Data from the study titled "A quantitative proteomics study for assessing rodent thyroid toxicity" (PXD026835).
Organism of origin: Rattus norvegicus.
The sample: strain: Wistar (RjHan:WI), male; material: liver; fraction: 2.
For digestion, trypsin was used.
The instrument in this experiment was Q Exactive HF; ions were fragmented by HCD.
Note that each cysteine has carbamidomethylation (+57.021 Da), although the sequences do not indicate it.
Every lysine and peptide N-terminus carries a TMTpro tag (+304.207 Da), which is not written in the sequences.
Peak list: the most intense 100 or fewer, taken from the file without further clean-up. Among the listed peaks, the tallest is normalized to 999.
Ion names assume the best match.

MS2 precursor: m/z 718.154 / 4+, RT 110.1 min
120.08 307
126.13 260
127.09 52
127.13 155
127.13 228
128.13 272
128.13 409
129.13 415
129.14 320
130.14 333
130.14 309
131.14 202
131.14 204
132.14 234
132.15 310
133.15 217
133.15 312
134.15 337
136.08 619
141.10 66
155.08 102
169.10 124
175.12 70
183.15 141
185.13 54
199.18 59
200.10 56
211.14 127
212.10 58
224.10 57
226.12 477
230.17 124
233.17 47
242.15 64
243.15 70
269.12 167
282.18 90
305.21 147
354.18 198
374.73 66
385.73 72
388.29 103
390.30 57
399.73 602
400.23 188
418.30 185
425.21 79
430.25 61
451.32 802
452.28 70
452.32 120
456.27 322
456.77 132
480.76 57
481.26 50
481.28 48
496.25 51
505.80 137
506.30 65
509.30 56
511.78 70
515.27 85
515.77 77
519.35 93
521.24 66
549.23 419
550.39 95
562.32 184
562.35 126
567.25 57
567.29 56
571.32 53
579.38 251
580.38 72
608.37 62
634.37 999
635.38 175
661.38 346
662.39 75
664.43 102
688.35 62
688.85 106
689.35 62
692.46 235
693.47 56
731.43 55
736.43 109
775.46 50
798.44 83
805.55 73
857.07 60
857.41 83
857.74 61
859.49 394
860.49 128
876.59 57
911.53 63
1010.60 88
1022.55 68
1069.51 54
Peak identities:
mz,ion
451.32,y1
579.38,y2
692.46,y3
805.55,y4
876.59,y5
418.30,b1
519.35,b2
634.37,b3
731.43,b4
859.49,b5
1022.55,b6
562.35,y2-NH3
390.30,a1
354.18,internal PQQ
425.21,internal PQQA
496.25,internal PQQAA
567.29,internal PQQAAA
120.08,immonium F
136.08,immonium Y
305.21,tag ion
126.13,tag reporter
127.13,tag reporter
127.13,tag reporter
128.13,tag reporter
128.13,tag reporter
129.13,tag reporter
129.14,tag reporter
130.14,tag reporter
130.14,tag reporter
131.14,tag reporter
131.14,tag reporter
132.14,tag reporter
132.15,tag reporter
133.15,tag reporter
133.15,tag reporter
134.15,tag reporter
452.32,y1 13C
580.38,y2 13C
635.38,b3 13C
693.47,y3 13C
860.49,b5 13C
Best hit: ITDPQYFLDTPQQAAAILQK (confidence 99%)
Modifications: only the fixed ones; Elemental formula: C119[13C]14H211N27[15N]4O38; Matched intensity: 60%; Bonds covered: 11 of 19; Order taken from the database: F7-A15